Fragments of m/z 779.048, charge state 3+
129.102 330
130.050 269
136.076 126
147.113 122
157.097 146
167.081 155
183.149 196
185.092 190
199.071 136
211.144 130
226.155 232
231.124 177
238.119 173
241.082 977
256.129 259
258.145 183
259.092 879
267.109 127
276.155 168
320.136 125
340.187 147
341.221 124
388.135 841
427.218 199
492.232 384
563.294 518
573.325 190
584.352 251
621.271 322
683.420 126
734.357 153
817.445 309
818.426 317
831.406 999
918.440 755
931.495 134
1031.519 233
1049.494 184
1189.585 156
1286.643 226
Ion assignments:
147.113 y1+
276.155 y2+
492.232 y4+
621.271 y5+
734.357 y6+
831.406 y7+
918.440 y8+
1031.519 y9+
1189.585 y11+
1286.643 y12+
130.050 b1+
259.092 b2+
388.135 b3+
1049.494 b9+
129.102 y1-H2O+
258.145 y2-H2O+
241.082 b2-H2O+
157.097 internal PS-CO
167.081 internal PS-H2O
183.149 internal PI-CO
185.092 internal PS
211.144 internal PI
226.155 internal PK
238.119 internal APS-H2O
256.129 internal APS
267.109 internal HE
340.187 internal PIE
427.218 internal SPIE
563.294 internal PKHEA
Best match: [Acetyl]-SEEVPKHEAPSAISPIESEEK
Probability: 0.99
Next best: n/a
Modifications: acetylation on the N-terminus | Calculated monoisotopic mass: 2334.1227 Da | Matched intensity: 83% | Cleavages seen: 13 of 20 | Neutral mass: 2334.122 Da

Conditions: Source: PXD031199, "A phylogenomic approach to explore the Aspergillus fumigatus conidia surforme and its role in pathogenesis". enzyme=trypsin. MS used: Q Exactive HF.